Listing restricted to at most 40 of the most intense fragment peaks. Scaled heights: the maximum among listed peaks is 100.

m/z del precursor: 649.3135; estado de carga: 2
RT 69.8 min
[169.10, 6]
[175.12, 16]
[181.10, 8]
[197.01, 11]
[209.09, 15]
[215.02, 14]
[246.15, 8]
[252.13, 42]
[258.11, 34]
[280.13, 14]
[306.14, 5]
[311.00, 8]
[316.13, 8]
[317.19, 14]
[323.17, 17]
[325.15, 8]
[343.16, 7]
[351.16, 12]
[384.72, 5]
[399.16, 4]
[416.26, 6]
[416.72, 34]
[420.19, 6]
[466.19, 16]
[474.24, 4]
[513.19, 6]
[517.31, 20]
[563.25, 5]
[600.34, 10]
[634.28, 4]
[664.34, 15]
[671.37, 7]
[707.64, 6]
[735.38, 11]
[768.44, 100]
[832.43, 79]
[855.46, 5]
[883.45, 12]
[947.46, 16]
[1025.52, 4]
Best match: (pyro)-QPAADPAM(ox)TVAAR (very high)
Modifications: cyclisation to pyroglutamate on the N-terminus and oxidation on M8
Elemental formula: C54H88N16O19S
Monoisotopic mass: 1296.6132 Da
Precursor error: -0.6 ppm
Share of listed intensity explained: 83%
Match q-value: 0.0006
Source protein: RecQ-mediated genome instability protein 1 (CHLRE_16g653000v5, A0A2K3CSY7)
Residues: 736-748
Species: Chlamydomonas reinhardtii
Neutral mass: 1296.612 Da
Residues whose order the peaks leave open: Q1-P2
Ion assignments: y1 (175.12), y2 (246.15), y3 (317.19), y4 (416.26), y5 (517.31), y6 (664.34), y7 (735.38), y8 (832.43), y8++ (416.72), y9 (947.46), y9++ (474.24), b2 (209.09), b3 (280.13), b4 (351.16), b5 (466.19), b6 (563.25), b7 (634.28), y6-CH4SO (600.34), y8-CH4SO (768.44), y8-CH4SO++ (384.72), a2 (181.10), a3 (252.13), a4 (323.17), internal PA (169.10), internal AAD (258.11), internal PAM(ox) (316.13)

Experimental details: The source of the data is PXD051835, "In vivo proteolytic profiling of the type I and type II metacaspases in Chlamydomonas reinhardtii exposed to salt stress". Sample source (organism): Chlamydomonas reinhardtii. Conditions of this sample: material: cells; extract: N-terminal peptides enriched by strong cation exchange; mix: wild type (light label) and metacaspase mutant (heavy label). Digestion protease: trypsin. Instrument: Q Exactive HF, HCD.